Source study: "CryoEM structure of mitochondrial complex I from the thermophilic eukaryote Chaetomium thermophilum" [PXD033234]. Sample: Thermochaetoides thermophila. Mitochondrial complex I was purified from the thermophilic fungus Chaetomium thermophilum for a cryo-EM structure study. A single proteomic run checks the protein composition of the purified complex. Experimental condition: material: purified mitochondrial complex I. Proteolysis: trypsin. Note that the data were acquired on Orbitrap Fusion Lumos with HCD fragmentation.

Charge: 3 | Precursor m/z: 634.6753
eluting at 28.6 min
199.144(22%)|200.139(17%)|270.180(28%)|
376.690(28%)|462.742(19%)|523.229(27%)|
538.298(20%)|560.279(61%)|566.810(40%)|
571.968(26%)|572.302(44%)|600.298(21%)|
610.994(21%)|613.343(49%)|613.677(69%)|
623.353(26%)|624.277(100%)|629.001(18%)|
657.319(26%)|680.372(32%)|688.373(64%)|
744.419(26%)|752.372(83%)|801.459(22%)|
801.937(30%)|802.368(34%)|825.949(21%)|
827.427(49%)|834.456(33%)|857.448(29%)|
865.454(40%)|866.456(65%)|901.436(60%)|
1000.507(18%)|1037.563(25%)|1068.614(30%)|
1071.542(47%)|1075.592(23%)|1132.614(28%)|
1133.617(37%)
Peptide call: AVEDKNIGPLIKTSM[+15.9949]NR (prob. 0.99)
Mods: oxidation on M15
Chemical formula: C80H140N24O27S
Calculated mass: 1901.0040 Da
Matched intensity: 77%
Bonds covered: 13 of 16
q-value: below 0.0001
What each peak is:
523.23  y4+
624.28  y5+
752.37  y6+
376.69  y6++
865.45  y7+
1075.59  y9+
538.30  y9++
1132.61  y10+
566.81  y10++
623.35  y11++
680.37  y12++
744.42  y13++
801.94  y14++
866.46  y15++
610.99  y16+++
657.32  b6+
827.43  b8+
462.74  b9++
1037.56  b10+
560.28  y5-CH4SO+
688.37  y6-CH4SO+
801.46  y7-CH4SO+
1068.61  y10-CH4SO+
834.46  y15-CH4SO++
857.45  y15-H2O++
1133.62  b11-NH3+
613.34  p-CH4SO+++
629.00  p-NH3+++
613.68  p-CH4SO+++ isotope
Likely also present: VVAVVESPQGER, charge 2, m/z 635.34; its peaks: b2+ 199.14, b3+ 270.18, y7+ 802.37, y8+ 901.44, y9+ 1000.51, y10+ 1071.54